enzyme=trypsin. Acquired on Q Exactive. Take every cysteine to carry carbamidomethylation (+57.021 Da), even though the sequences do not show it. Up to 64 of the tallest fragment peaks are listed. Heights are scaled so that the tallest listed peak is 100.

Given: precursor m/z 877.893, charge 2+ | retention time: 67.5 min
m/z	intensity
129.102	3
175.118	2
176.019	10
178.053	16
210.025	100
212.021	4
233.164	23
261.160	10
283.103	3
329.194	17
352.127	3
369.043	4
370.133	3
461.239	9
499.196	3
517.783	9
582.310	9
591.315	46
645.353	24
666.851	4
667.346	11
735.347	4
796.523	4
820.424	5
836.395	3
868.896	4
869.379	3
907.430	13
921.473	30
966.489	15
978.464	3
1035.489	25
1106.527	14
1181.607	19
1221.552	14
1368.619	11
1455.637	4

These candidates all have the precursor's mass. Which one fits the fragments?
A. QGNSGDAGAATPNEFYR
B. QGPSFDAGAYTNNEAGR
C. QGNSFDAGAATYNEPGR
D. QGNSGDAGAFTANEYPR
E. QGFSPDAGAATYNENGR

C, peptide QGNSFDAGAATYNEPGR. The number of matched b and y ions is 3 for A, 1 for B, 11 for C, 3 for D and 1 for E.

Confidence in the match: 99%
Assignments:
* 1035.489 = y10+
* 329.194 = y3+
* 1106.527 = y11+
* 1221.552 = y12+
* 907.430 = y8+
* 1368.619 = y13+
* 1455.637 = y14+
* 868.896 = parent-H2O++
* 735.347 = y6+
* 836.395 = y7+
* 978.464 = y9+
* 869.379 = parent-NH3++
* 283.103 = b3-NH3+
* 370.133 = b4-NH3+
* 175.118 = y1+